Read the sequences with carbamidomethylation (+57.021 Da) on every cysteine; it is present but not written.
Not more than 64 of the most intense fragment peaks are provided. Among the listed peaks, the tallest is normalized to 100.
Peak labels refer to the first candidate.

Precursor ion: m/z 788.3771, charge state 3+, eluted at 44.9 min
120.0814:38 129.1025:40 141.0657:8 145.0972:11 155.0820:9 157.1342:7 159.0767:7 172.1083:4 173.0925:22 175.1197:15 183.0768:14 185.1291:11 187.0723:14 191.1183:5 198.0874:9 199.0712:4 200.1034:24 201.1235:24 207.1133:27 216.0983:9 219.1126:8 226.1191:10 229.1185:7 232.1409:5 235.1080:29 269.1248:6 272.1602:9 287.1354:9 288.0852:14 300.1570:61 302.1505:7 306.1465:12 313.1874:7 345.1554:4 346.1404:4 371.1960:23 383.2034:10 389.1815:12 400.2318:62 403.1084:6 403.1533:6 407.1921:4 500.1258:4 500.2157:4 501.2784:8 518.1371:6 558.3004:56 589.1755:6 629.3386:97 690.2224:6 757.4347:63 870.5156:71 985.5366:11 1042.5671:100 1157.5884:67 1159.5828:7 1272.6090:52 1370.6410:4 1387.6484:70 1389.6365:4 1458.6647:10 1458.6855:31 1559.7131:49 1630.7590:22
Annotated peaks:
120.0814  Imm-F
145.0972  internal AT-CO
155.0820  internal AT-H2O
157.1342  internal IA-CO
159.0767  a2
172.1083  internal AQ-CO
173.0925  internal AT
175.1197  y1
185.1291  internal IA
187.0723  b2
191.1183  internal FA-CO
198.0874  internal QS-H2O
200.1034  internal AQ
201.1235  internal DI-CO
207.1133  internal SF-CO
216.0983  internal QS
219.1126  internal FA
226.1191  internal PAG
229.1185  internal DI
232.1409  y2
235.1080  internal SF
269.1248  internal AQS-H2O
272.1602  a3
287.1354  internal AQS
288.0852  internal DDG
300.1570  b3
306.1465  internal SFA
313.1874  internal IAQ
371.1960  b4
383.2034  y4-NH3
400.2318  y4
403.1084  internal DDDG
407.1921  internal SFAT
501.2784  y5
558.3004  y6
629.3386  y7
757.4347  y8
870.5156  y9
985.5366  y10
1042.5671  y11
1157.5884  y12
1272.6090  y13
1387.6484  y14
1458.6855  y15
1630.7590  y17
Ranked matches:
1) ADIAQSFATADDDGDIKAGTPAGR 99%
PTMs: none
Chemical formula: C98H155N29O39
Monoisotopic mass: 2362.1037 Da
Mass error: +2.4 ppm
Explained intensity: 85%
Bonds covered: 18 of 23
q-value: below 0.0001
Neutral mass: 2362.109 Da

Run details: Experimental condition: material: cell pellet. Protein cleavage by trypsin. The peptides were measured on Q Exactive.